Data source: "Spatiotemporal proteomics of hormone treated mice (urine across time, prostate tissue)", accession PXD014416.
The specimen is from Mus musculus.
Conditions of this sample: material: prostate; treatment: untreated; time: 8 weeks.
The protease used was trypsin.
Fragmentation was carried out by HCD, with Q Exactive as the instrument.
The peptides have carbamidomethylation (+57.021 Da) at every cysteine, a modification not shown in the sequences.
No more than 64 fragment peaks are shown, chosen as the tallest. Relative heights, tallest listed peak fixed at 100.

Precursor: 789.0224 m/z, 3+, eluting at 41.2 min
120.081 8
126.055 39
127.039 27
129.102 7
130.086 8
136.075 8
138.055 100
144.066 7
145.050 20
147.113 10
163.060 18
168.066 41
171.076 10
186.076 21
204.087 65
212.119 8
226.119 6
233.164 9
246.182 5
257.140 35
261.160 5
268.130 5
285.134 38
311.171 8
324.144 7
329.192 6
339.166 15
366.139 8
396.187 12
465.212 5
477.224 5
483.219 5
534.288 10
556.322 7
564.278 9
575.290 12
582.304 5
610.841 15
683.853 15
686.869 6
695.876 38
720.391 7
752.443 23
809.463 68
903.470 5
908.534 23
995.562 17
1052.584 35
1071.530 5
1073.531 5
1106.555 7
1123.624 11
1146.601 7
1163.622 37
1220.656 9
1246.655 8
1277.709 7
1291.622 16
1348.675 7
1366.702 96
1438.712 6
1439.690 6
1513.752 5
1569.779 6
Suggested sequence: IFTN[+1200.4280]ISGHFK at M+1 (prob. 0.90)
Mods: an N-glycan of composition HexNAc2Hex4Fuc1 on N4
Chemical formula: C101H158N16O48
Explained intensity: 49%
Source protein: Mucin-2 (Fcgbpl1, E9PVG8)
Position in protein: 649-658
Peak labels: immonium F 120.081, y1-18 129.102, y1-17 130.086, HexNAc fragment 138.055, HexNAc fragment 144.066, y1 147.113, HexNAc-2H2O 168.066, HexNAc-H2O 186.076, HexNAc 204.087, a2 233.164, internal-HF-28 257.140, b2 261.160, internal-HF 285.134, HexHexNAc 366.139, y5 575.290, Y0^2 582.304, Y1^2 683.853, y8 903.470, Y0 1163.622, Y1 1366.702, Y2 1569.779